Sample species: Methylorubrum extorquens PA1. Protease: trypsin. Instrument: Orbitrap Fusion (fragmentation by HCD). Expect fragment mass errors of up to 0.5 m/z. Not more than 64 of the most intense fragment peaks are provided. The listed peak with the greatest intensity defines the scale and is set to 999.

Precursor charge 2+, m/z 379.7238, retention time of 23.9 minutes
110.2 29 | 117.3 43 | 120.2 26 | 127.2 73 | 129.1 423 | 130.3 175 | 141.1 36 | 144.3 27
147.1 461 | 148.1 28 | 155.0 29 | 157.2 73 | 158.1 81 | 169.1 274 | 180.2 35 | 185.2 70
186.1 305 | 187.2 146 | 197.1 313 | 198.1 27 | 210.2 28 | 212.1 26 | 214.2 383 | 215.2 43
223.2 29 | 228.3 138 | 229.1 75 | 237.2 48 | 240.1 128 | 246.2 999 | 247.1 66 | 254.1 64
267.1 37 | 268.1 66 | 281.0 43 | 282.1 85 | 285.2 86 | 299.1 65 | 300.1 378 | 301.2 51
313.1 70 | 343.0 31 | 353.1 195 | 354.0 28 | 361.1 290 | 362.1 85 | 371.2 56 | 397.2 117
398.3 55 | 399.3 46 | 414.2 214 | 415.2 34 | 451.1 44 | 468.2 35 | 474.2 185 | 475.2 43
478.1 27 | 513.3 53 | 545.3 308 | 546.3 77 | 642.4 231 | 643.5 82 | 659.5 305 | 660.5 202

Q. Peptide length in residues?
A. 7 residues in total.

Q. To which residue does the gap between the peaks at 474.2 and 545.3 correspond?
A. A residue mass of 71.0, that of alanine (A), matches the observed gap of 71.1.

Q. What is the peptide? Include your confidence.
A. VNALDVK (very high)

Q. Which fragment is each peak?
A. y1-H2O at 129.1, y1 at 147.1, a2 at 186.1, b2-NH3 at 197.1, b2 at 214.2, y2 at 246.2, b3-H2O at 267.1, b3-NH3 at 268.1, b3 at 285.2, y3 at 361.1, y3 isotope at 362.1, y4 at 474.2, y4 isotope at 475.2, b5 at 513.3, y5 at 545.3, y5 isotope at 546.3, y6-NH3 at 642.4, y6-NH3 isotope at 643.5, y6 at 659.5

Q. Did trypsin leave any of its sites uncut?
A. No missed cleavages.

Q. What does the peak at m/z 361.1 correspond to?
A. m/z 361.1: y3, the last 3 residues (DVK), charge 1+.

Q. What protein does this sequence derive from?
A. Co-chaperonin GroES (groS, A0A2N9AI53), residues 75 to 81 (shared; other genes: 1).

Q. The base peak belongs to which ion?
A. Ion: y2. m/z: 246.2. Corresponds to the last 2 residues (VK), charge 1+.